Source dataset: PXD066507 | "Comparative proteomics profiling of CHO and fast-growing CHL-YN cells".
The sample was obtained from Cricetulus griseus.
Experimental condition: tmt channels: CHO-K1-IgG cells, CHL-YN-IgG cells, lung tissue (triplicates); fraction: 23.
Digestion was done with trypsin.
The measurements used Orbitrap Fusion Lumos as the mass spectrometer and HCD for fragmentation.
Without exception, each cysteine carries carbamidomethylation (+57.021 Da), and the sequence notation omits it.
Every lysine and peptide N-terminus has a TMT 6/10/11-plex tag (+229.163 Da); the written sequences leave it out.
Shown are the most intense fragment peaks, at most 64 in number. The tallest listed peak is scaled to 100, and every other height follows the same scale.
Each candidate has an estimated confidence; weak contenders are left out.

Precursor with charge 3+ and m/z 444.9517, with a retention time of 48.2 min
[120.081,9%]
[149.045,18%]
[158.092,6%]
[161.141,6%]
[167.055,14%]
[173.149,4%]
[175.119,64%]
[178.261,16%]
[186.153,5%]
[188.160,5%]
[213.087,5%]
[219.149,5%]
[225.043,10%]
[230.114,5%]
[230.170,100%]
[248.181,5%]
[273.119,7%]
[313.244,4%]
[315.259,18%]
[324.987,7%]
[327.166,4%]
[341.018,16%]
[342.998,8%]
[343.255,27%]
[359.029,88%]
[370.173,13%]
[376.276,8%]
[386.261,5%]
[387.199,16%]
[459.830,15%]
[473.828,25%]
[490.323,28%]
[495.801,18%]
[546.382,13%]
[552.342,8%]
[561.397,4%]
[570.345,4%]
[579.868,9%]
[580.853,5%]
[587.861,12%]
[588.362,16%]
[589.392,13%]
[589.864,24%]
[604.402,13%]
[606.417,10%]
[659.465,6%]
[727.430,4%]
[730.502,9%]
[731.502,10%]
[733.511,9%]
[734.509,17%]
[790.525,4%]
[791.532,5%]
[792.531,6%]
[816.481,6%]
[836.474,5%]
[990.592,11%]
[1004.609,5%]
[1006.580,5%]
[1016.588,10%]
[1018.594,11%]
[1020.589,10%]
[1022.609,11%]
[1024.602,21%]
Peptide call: IFVKPDR
Est. probability: 95%
Mods: only the fixed ones
Formula: C57[13C]8H107N13[15N]2O14
Mass error: +0.1 ppm
Share of listed intensity explained: 44%
Cleavages seen: 5 of 6
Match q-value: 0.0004
Organism: Cricetulus griseus
Peak annotations: 120.081 [immonium F]; 158.092 [y1-NH3]; 175.119 [y1]; 230.170 [whole tag]; 273.119 [y2-NH3]; 315.259 [a1]; 343.255 [b1]; 370.173 [y3-NH3]; 387.199 [y3]; 473.828 [b4 2+]; 490.323 [b2]; 495.801 [y6 2+]; 561.397 [a3]; 570.345 [internal-KPD]; 579.868 [b6 2+]; 589.392 [b3]; 604.402 [internal-FVK]; 727.430 [y4-NH3]; 990.592 [y6]